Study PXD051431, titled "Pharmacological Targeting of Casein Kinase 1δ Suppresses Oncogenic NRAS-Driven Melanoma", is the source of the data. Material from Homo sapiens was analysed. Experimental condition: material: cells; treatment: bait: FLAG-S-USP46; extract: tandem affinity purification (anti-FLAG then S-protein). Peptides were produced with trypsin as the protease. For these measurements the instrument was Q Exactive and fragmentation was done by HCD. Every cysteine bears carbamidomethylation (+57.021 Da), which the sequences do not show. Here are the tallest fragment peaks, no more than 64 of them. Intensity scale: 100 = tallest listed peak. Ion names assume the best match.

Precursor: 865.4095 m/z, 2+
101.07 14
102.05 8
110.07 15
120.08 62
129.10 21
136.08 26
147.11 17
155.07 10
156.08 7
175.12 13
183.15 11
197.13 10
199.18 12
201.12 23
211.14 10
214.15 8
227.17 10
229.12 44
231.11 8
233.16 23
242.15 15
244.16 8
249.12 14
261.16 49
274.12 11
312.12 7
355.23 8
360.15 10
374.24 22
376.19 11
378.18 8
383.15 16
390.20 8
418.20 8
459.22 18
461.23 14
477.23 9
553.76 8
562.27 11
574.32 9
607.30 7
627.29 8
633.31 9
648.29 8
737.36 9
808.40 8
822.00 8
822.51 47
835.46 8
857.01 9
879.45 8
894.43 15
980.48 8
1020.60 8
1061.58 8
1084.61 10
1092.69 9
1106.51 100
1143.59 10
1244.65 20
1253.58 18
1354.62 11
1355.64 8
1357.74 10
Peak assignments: 418.20 y4; 648.29 y6; 894.43 y8; 1106.51 y10; 553.76 y10^2+; 1253.58 y11; 627.29 y11^2+; 1354.62 y12; 229.12 b2; 376.19 b3; 477.23 b4; 459.22 b4-H2O; 201.12 a2; 360.15 int. FPD; 102.05 imm. E; 120.08 imm. F
Ranking:
* VEFTFPDFVTEGARD	high
Monoisotopic mass: 1728.7995 Da | Matched intensity: 37% | Cleavages seen: 7 of 14 | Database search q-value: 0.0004 | Organism: Homo sapiens | Peptide ends: one end was not made by the enzyme | Stretches of unproven order: V1-E2, P6-D7, F8-V9, T10-E11, G12-D15